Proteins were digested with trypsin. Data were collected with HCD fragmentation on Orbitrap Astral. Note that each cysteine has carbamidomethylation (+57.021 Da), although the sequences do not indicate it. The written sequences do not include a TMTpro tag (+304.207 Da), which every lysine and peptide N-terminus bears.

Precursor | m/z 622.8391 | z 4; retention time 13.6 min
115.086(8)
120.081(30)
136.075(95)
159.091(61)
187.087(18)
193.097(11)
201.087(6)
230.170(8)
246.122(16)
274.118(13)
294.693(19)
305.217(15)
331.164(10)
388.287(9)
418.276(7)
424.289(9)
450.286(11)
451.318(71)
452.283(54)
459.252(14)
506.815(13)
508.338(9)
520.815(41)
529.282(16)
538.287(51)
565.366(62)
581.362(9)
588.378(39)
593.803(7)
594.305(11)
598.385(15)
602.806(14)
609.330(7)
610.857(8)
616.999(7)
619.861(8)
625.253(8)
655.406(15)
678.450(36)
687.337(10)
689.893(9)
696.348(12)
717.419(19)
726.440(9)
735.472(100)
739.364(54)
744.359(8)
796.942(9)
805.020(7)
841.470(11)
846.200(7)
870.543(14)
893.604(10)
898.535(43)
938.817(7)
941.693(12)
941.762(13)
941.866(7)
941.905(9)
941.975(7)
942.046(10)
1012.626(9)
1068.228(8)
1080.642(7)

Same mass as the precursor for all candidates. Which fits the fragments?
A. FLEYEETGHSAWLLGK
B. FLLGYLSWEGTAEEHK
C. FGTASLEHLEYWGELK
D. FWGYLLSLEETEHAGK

B
Matched b and y ion counts: 4 for A, 13 for B, 2 for C and 5 for D.

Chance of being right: 99%
Annotated peaks: b4 735.472, imm Y 136.075, y1 451.318, b2 565.366, imm W 159.091, y10++ 739.364, b1 452.283, y7++ 538.287, b5 898.535, y2 588.378, b3 678.450, imm F 120.081, y3 717.419, y2++ 294.693, int(SW-CO) 246.122, y7-H2O++ 529.282, y5++ 459.252, y8++ 602.806, a5 870.543, int(SW) 274.118, y9-NH3++ 687.337, a1 424.289, y8-H2O++ 593.803, b7-H2O 1080.642, int(AE) 201.087